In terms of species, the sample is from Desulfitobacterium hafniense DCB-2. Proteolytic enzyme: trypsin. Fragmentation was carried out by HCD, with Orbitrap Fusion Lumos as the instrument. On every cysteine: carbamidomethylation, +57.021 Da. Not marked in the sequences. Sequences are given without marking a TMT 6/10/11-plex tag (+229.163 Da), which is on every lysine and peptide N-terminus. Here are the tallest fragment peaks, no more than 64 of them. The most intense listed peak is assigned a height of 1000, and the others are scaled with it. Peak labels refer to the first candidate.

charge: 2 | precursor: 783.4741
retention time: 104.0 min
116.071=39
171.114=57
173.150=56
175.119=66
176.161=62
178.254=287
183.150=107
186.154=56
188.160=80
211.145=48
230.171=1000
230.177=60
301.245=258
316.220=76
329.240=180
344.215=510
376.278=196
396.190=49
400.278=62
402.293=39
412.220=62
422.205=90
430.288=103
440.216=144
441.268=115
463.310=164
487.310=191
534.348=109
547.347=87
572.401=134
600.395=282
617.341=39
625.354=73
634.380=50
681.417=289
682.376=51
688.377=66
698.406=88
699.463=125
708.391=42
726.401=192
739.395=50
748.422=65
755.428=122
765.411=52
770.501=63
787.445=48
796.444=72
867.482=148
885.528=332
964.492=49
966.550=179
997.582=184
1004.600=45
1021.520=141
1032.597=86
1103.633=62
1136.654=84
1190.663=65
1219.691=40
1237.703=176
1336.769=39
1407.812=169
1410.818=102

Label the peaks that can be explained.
[(376.278, "y1"), (463.310, "y2"), (534.348, "y3"), (681.417, "y4"), (796.444, "y5"), (867.482, "y6"), (966.550, "y7"), (1136.654, "y9"), (1237.703, "y10"), (329.240, "b1"), (430.288, "b2"), (487.310, "b3"), (600.395, "b4"), (699.463, "b5"), (770.501, "b6"), (885.528, "b7"), (1032.597, "b8"), (1103.633, "b9"), (1190.663, "b10"), (1219.691, "y10-H2O"), (301.245, "a1"), (402.293, "a2"), (572.401, "a4"), (1004.600, "a8"), (230.171, "tag ion")]

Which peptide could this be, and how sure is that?
VTGLVADFASK
Probability: 99%
Further peaks fit a co-eluting peptide: GLFSNESGLGSAPIVAAAAQTR (3+), giving y1 175.119, b2 400.278, b3 547.347, y6 617.341, b4 634.380, y7 688.377, b5 748.422, y8 787.445, b7 964.492, y10 997.582, b8 1021.520